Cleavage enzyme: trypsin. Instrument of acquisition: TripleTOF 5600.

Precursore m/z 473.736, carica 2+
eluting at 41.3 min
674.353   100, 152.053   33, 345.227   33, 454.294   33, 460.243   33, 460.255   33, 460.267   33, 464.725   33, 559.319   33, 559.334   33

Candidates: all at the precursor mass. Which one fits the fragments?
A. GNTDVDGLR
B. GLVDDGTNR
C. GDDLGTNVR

Option A. Ion types: b and y; matched: 4 for A, 0 for B and 0 for C.

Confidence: 99%
Peak identities: 345.227 y3, 460.255 y4, 559.319 y5, 674.353 y6, 464.725 p-H2O++